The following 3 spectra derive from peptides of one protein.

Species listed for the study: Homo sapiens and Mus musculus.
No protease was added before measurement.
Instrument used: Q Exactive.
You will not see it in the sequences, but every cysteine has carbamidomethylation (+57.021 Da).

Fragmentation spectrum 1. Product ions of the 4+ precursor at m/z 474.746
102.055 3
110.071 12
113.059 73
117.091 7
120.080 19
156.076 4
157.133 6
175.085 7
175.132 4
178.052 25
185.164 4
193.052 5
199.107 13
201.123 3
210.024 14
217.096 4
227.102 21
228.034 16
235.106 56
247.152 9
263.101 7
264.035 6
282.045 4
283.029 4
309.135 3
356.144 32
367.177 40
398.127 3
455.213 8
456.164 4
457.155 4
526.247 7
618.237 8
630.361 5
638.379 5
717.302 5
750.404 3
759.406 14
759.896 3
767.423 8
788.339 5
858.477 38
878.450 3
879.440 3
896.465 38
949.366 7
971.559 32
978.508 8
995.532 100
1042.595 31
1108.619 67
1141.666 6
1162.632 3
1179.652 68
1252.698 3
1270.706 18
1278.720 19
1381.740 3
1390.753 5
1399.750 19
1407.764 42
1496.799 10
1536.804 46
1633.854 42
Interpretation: DFPEEVAIVEELGRRH (0.99)
Fragment matches:
y8 995.532
y10 1179.652
y9 1108.619
a2 235.106
y13 1536.804
y14 1633.854
y12 1407.764
y7 896.465
PEE internal 356.144
PE internal 227.102
y11 1278.720
imm. F 120.080
PE-CO internal 199.107
imm. H 110.071
y6 767.423
b5 618.237
y8-NH3 978.508
PEEV internal 455.213
b2 263.101
PEEVA internal 526.247
b6 717.302
y5 638.379
b7 788.339
y1 156.076
imm. E 102.055
y10-NH3 1162.632
y7-NH3 879.440
y13-H2O++ 759.896
y7-H2O 878.450

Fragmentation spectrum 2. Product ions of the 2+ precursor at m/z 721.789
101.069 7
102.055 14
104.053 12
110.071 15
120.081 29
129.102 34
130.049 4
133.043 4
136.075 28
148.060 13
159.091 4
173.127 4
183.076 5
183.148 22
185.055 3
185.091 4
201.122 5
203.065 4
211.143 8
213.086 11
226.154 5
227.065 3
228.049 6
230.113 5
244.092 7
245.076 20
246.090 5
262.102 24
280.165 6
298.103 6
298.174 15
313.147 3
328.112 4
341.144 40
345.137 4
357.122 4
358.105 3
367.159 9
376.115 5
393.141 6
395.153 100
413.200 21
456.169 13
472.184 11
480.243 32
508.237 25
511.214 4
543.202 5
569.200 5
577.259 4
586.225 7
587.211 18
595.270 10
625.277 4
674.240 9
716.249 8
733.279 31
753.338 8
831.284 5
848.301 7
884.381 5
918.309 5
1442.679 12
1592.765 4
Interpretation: [-17.0265]-QADPLSDPDQMNE (0.99)
Fragment matches:
b4 395.153
PDQ internal 341.144
a5 480.243
y6 733.279
b5 508.237
y2 262.102
DPLS internal 413.200
y2-NH3 245.076
PLS internal 298.174
imm. E 102.055
DPDQ internal 456.169
y1 148.060
imm. M 104.053
PDQM internal 472.184
b6 595.270
a4 367.159
y6-NH3 716.249
y7 848.301
imm. Q 101.069
PDQMN internal 586.225
y2-H2O 244.092
y3 393.141
PLS-H2O internal 280.165
b3 298.103
b2 183.076
y7-NH3 831.284
y8-NH3 918.309
y3-NH3 376.115
y1-H2O 130.049
DPD internal 328.112
b6-H2O 577.259
PLSDPD internal 625.277

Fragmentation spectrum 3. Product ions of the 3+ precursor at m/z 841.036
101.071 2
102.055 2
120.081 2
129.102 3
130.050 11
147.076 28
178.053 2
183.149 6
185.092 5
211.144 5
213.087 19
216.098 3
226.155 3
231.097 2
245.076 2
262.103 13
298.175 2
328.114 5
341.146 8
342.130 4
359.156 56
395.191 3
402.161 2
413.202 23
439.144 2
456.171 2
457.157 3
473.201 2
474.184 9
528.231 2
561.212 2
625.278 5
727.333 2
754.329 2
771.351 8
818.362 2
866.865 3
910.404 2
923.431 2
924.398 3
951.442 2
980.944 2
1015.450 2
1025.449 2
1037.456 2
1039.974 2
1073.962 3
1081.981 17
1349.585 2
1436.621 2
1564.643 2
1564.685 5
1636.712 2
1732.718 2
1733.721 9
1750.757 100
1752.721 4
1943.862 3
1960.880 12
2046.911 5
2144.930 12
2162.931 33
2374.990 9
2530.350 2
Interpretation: [-17.0265]-QDTEEKSRSFSASQADPLSDPDQ (0.98)
Fragment matches:
b16 1750.757
y3 359.156
b20 2162.931
y1 147.076
DPLS internal 413.202
DP internal 213.087
b20++ 1081.981
y2 262.103
b18 1960.880
b20-H2O 2144.930
y1-NH3 130.050
b22 2374.990
y4 474.184
b16-NH3 1733.721
y7 771.351
y3-H2O 341.146
PL-CO internal 183.149
b14 1564.685
b3 328.114
DP-CO internal 185.092
y19-H2O 2046.911
PL internal 211.144
PLSDPD internal 625.278
y3-NH3 342.130
b18-NH3 1943.862
b17++ 924.398
b16-H2O++ 866.865
SQ internal 216.098
b4 457.157
b4-H2O 439.144
imm. E 102.055
b16-H2O 1732.718
b15++ 818.362
y2-NH3 245.076
b12 1349.585
b18++ 980.944
PLS internal 298.175
b19-H2O++ 1015.450
b13 1436.621
y5 561.212
SQAD internal 402.161
TE internal 231.097
y4-H2O 456.171
y7-NH3 754.329
imm. Q 101.071
imm. F 120.081

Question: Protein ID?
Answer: Pro-glucagon (GCG, P01275, Homo sapiens).

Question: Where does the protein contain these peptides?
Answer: QDTEEKSRSFSASQADPLSDPDQ (24-46), QADPLSDPDQMNE (37-49), DFPEEVAIVEELGRRH (131-146).

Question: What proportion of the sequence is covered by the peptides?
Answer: That is 42 of 180 residues, so 23%.